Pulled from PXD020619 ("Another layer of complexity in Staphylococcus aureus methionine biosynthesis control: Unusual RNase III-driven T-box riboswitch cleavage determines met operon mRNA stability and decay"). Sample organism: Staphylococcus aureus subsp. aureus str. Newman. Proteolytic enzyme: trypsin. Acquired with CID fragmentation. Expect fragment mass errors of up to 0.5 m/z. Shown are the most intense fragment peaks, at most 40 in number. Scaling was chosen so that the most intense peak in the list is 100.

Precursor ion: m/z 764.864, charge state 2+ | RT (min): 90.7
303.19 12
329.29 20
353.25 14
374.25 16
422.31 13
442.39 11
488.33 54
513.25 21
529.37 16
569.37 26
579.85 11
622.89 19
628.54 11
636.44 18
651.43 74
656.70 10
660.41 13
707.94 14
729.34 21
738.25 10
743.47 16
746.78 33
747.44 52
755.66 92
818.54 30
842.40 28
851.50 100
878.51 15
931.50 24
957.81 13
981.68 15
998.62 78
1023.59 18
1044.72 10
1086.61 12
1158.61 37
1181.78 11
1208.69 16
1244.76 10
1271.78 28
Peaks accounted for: {"y2": 303.19, "b3-H2O": 353.25, "y3": 374.25, "y4": 488.33, "b4-H2O": 513.25, "y9^2": 579.85, "y10^2": 636.44, "y5": 651.43, "b5-H2O": 660.41, "b6-H2O or y6-NH3": 747.44, "p-H2O^2": 755.66, "y7": 851.50, "b7": 878.51, "y8": 998.62, "b8-H2O": 1023.59, "y9": 1158.61, "b10-H2O": 1208.69, "y10": 1271.78}
Peptide call: EQLC(cam)FSLYNAQR (0.99)
Modifications: carbamidomethylation on C4
Formula: C66H101N19O21S
Backbone bonds with an ion: 8 of 11
Protein match: HTH-type transcriptional regulator MgrA (mgrA, P0C1S0)
Species: Staphylococcus aureus